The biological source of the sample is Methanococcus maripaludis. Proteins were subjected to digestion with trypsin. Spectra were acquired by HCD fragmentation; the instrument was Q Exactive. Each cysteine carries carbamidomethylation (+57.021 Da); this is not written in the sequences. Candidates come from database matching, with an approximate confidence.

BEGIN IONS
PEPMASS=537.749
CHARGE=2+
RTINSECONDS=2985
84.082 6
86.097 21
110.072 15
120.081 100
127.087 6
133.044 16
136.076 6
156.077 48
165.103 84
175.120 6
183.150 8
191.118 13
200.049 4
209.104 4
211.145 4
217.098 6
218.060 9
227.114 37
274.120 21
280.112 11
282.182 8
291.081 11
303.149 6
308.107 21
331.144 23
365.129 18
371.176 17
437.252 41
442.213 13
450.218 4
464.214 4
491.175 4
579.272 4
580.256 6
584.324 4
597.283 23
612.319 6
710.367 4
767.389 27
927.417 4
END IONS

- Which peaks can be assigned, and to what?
  - 156.077: y1 +H
- 227.114: y2 +A
- 437.252: y4 +PI
- 597.283: y5 +C
- 710.367: y6 +I
- 767.389: y7 +G
- 927.417: y8 +C
- 464.214: y8++
- 308.107: b2 +FC
- 365.129: b3 +G
- 209.104: y2-H2O
- 280.112: a2
- 183.150: int(PI-CO)
- 211.145: int(PI)
- 218.060: int(CG)
- 282.182: int(PIA)
- 331.144: int(CGI)
- 371.176: int(ICP)
- 442.213: int(CPIA)
- 491.175: int(CGIC)
- 86.097: immonium L/I
- 110.072: immonium H
- 120.081: immonium F
- 133.044: immonium C(cam)

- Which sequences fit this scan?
  FCGICPIAH - 0.99

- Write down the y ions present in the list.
  y1, y2, y4, y5, y6, y7 and y8.

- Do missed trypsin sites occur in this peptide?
  No missed cleavages.

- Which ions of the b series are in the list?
  b2 and b3.